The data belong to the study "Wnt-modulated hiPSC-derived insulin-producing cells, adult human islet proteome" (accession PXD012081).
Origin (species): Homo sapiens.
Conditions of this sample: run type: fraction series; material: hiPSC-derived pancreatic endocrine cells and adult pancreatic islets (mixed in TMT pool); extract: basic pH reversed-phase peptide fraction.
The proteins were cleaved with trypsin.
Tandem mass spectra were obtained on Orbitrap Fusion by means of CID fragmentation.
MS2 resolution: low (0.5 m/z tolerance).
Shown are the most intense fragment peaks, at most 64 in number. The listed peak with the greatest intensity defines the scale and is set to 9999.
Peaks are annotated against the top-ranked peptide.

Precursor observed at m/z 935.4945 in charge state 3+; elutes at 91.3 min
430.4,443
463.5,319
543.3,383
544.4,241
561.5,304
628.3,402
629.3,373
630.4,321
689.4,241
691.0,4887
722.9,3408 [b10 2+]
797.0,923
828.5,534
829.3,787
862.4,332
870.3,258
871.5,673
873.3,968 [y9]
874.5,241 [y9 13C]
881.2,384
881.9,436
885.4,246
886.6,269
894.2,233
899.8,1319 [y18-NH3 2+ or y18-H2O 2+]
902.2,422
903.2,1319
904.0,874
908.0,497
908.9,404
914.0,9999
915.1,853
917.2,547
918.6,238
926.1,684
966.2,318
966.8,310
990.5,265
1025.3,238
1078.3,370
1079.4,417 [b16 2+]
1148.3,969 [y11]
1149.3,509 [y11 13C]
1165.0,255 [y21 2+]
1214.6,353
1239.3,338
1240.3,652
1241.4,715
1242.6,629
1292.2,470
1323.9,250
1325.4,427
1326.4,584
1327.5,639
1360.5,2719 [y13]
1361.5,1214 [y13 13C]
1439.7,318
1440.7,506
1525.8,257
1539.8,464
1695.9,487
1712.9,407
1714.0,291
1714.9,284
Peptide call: (tmt)-M(ox)VGVK(tmt)PVGSDPDFQPELSGAGSR - 0.90
Mods: a TMT 6/10/11-plex tag on the N-terminus, oxidation on M1 and a TMT 6/10/11-plex tag on K5
Formula: C116[13C]8H200N30[15N]2O39S
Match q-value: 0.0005
Protein match: Thioredoxin-like protein 1 (TXNL1, O43396)
Residues: 1-23
Precursor neutral mass: 2803.462 Da
Residues the ladder does not order: M1-V2, G3-D10, P11-D12, F13-Q14, P15-E16, L17-R23